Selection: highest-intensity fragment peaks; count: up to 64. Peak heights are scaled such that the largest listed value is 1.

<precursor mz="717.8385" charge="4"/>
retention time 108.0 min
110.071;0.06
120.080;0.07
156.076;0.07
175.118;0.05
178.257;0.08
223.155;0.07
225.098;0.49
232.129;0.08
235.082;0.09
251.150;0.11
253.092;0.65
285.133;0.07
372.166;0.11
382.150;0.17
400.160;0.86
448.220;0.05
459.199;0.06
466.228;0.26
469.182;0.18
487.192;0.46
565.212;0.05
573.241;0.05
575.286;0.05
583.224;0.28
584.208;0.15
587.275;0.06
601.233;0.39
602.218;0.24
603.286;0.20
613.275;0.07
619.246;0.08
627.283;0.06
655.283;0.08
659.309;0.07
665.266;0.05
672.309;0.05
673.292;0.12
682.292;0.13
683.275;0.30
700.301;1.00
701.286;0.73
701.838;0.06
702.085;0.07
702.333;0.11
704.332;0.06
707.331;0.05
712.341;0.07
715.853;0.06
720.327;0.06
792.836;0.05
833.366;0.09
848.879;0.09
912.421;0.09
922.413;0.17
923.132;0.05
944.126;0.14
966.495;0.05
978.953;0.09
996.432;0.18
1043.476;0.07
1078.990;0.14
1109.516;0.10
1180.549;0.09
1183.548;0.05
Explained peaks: [(175.118, "y1"), (575.286, "y5"), (704.332, "y6"), (833.366, "y7"), (996.432, "y8"), (1109.516, "y9"), (1180.549, "y10"), (659.309, "y11^2"), (715.853, "y12^2"), (848.879, "y14^2"), (922.413, "y15^2"), (978.953, "y16^2"), (1043.476, "y17^2"), (1078.990, "y18^2"), (251.150, "b2"), (613.275, "b5"), (712.341, "b6"), (912.421, "b8"), (587.275, "b15^3"), (707.331, "y12-17^2"), (223.155, "a2"), (701.838, "prec-64^4"), (110.071, "imm. H"), (120.080, "imm. F"), (702.085, "prec-64^4 M+1"), (702.333, "prec-64^4 M+2")]
Best match: HLNM(+15.99)TVAELFLDIHAIYEEQQGSR and a calcium ion in place of two protons (+37.947 Da), position not fixed by the fragments
Confidence: fairly confident, 90%
Measured neutral mass: 2867.325 Da

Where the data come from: The protein sample was treated with trypsin for digestion. The fragmentation method was HCD.